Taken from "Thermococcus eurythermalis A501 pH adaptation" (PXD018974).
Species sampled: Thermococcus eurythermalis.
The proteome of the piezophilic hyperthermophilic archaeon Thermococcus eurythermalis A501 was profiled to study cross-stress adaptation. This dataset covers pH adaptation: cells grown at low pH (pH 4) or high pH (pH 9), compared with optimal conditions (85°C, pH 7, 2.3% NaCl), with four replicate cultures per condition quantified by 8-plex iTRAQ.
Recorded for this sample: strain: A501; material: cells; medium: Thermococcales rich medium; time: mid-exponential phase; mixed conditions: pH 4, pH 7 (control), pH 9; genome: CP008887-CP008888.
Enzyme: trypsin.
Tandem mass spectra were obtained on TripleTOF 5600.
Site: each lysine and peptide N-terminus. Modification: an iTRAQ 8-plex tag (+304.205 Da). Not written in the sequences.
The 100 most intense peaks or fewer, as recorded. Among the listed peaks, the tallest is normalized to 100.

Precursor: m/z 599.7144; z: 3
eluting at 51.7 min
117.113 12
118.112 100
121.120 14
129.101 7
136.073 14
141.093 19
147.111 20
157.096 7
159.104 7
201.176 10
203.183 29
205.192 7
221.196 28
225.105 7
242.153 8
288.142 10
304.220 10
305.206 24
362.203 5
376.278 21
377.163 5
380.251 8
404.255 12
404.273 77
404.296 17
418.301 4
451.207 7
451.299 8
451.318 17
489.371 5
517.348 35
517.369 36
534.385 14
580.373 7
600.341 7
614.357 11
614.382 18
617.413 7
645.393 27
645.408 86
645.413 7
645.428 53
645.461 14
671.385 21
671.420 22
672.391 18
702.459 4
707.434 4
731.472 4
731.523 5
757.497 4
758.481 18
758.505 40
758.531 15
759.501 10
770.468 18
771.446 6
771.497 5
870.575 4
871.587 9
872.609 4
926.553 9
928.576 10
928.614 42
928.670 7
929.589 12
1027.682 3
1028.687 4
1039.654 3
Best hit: VIQIIGVVGYK
Certainty: 99%
Calculated monoisotopic mass: 1796.1385 Da
Error: -9.5 ppm
Backbone bonds with an ion: 10 of 10
Stretches of unproven order: none
Peak identities: 451.318 [y1 +K] | 614.382 [y2 +Y] | 671.420 [y3 +G] | 770.468 [y4 +V] | 926.553 [y6 +GV] | 1039.654 [y7 +I] | 404.273 [b1 +V] | 517.369 [b2 +I] | 645.428 [b3 +Q] | 758.505 [b4 +I] | 871.587 [b5 +I] | 928.614 [b6 +G] | 1027.682 [b7 +V] | 376.278 [a1] | 489.371 [a2] | 617.413 [a3] | 129.101 [int. GV-28] | 157.096 [int. GV] | 242.153 [int. IQ] | 136.073 [imm. Y] | 117.113 [tag reporter] | 118.112 [tag reporter] | 121.120 [tag reporter] | 759.501 [b4 iso1]